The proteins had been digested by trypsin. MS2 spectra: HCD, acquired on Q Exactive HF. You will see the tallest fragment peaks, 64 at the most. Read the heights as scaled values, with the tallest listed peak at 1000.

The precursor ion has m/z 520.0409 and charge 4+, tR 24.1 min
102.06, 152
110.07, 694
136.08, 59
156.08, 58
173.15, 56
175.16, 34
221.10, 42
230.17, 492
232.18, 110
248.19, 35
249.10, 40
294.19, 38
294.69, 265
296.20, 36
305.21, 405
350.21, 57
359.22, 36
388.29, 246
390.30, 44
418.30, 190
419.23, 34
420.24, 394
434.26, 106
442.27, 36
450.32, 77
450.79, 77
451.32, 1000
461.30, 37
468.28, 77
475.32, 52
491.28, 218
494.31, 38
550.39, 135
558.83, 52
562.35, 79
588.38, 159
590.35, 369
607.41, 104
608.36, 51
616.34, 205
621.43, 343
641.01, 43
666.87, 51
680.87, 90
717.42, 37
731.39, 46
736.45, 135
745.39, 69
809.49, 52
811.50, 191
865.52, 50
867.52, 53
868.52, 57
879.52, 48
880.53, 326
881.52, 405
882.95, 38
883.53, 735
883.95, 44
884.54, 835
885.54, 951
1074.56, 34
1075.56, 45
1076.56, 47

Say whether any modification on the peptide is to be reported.
Yes. Present: a TMTpro tag on the N-terminus, a TMTpro tag on K2 and a TMTpro tag on K9.

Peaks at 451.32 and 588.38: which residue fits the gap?
gap=137.06; residue=histidine (H); residue mass=137.06

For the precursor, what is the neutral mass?
Neutral mass: 2076.134 Da; formula: (m/z − 1.00728) × 4.

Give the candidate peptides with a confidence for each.
[+304.2071]-YK[+304.2071]SEDEEHK[+304.2071]
Match confidence: very high, 99%
Also possible: n/a

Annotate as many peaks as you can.
451.32 y1, 588.38 y2, 294.69 y2(2+), 717.42 y3, 359.22 y3(2+), 468.28 b1, 450.79 b2(2+), 494.31 b3(2+), 558.83 b4(2+), 616.34 b5(2+), 680.87 b6(2+), 745.39 b7(2+), 350.21 y3-18(2+), 102.06 imm E, 110.07 imm H, 136.08 imm Y, 305.21 tag ion

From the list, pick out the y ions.
y1, y2 and y3.

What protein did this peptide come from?
Heat shock 70 kDa protein 3 (HSP70-3, O65719), residues 531 to 539; the same sequence is also encoded elsewhere (other genes: 7).

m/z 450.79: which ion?
The ion b2(2+) gives the peak at m/z 450.79; it corresponds to the first 2 residues (YK), charge 2+.